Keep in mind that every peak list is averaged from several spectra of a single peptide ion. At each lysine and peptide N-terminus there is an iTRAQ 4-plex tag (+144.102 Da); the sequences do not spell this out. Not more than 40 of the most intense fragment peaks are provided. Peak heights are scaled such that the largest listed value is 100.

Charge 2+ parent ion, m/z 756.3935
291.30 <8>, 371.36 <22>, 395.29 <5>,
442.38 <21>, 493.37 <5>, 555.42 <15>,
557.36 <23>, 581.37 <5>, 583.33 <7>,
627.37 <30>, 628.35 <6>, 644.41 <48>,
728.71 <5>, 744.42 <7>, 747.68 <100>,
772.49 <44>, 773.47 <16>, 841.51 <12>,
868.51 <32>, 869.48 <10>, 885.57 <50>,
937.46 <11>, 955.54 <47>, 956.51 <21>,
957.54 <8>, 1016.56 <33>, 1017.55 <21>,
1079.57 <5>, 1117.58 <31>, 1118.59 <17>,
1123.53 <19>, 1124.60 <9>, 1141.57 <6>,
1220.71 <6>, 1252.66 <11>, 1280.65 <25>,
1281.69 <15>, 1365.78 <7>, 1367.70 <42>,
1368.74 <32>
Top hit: SYTMLQSWPVR
Conf.: secure, 99%
PTMs: only the fixed ones | Share of listed intensity explained: 76% | Protein's organism: Arabidopsis thaliana
Fragment ions:
* 371.36 = y(3)+
* 557.36 = y(4)+
* 644.41 = y(5)+
* 772.49 = y(6)+
* 885.57 = y(7)+
* 1016.56 = y(8)+
* 1117.58 = y(9)+
* 1280.65 = y(10)+
* 395.29 = b(2)+
* 627.37 = b(4)+
* 868.51 = b(6)+
* 955.54 = b(7)+
* 1141.57 = b(8)+
* 937.46 = b(7)-H2O+
* 1123.53 = b(8)-H2O+
* 1220.71 = b(9)-H2O+
* 747.68 = precursor-H2O++
* 628.35 = b(4)+ M+1
* 773.47 = y(6)+ M+1
* 869.48 = b(6)+ M+1
* 956.51 = b(7)+ M+1
* 1017.55 = y(8)+ M+1
* 1118.59 = y(9)+ M+1
* 1281.69 = y(10)+ M+1

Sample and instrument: The sample analysed here came from Arabidopsis thaliana. The technique used to fragment the peptides was CID. The fragment scans are low resolution (about ±0.5 m/z).